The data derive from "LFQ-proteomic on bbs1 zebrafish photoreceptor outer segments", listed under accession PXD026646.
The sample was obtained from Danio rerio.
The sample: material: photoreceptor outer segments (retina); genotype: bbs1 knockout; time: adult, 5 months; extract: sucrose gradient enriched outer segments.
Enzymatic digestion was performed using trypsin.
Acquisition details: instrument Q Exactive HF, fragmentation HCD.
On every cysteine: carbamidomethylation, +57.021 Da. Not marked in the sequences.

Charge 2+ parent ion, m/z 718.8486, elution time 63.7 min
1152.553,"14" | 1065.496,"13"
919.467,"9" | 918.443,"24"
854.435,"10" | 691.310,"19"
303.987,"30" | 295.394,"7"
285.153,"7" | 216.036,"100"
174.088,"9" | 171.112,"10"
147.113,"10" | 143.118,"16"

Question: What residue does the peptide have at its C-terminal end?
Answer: K (lysine).

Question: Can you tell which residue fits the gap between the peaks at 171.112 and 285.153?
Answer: Observed difference: 114.041. Matching residue: asparagine (N). Residue mass: 114.043.

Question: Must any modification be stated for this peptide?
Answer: Yes, it is modified: oxidation on M9.

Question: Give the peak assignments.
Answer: 147.113 (y(1) +K) | 691.310 (y(5)) | 918.443 (y(7) +QV) | 1065.496 (y(8) +F) | 1152.553 (y(9) +S) | 171.112 (b(2) +GI) | 285.153 (b(3) +N) | 854.435 (y(7)-CH4SO) | 143.118 (a(2))

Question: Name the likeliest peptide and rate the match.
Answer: GINSFQVYM(ox)AYK - high

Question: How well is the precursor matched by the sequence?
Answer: The error is +1.4 ppm relative to the theoretical m/z of 718.8476.

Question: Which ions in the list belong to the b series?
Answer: b2 and b3.

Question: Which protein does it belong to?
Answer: Dihydropyrimidinase-related protein 1 (crmp1, A0A8M2B701), residues 262 to 273.

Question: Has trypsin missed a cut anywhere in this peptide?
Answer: No missed sites.